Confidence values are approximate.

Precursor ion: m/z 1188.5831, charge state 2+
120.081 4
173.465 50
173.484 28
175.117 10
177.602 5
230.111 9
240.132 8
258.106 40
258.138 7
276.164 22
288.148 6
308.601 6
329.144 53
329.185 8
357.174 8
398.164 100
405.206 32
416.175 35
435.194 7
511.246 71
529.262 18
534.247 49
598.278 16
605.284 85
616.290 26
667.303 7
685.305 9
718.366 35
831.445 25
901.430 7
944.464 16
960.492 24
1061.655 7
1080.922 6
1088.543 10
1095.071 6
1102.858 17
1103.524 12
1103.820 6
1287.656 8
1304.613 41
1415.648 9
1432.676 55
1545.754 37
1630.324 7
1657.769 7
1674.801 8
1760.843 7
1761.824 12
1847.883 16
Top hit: [Carbamyl]-DVASLSSQLQDTQELLAEETR (0.85)
Modifications: carbamylation on the N-terminus
Intensity explained: 78%
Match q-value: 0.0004
Measured neutral mass: 2375.152 Da
Order not fixed by the main ion series: D1-V2, S7-Q8, D11-T12
Peaks accounted for: {"b4-H2O": 398.164, "y5": 605.284, "b5-H2O": 511.246, "y12": 1432.676, "b3": 329.144, "y4": 534.247, "y11": 1304.613, "b2": 258.106, "y13": 1545.754, "y6": 718.366, "b4": 416.175, "y3": 405.206, "b6": 616.290, "y7": 831.445, "y8": 960.492, "y2": 276.164, "b5": 529.262, "b6-H2O": 598.278, "b9": 944.464, "y16": 1847.883, "y1": 175.117, "y9": 1088.543, "y12-NH3": 1415.648, "a2": 230.111, "b7-H2O": 685.305, "internal LQD": 357.174, "y15": 1760.843}

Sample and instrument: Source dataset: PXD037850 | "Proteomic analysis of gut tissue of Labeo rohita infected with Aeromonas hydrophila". Sample from Labeo rohita. Conditions of this sample: material: intestine tissue; treatment: vehicle (PBS injection); time: 48 hours post infection. Digest: trypsin. The peptide ions were fragmented by HCD; the mass spectrometer was Orbitrap Fusion.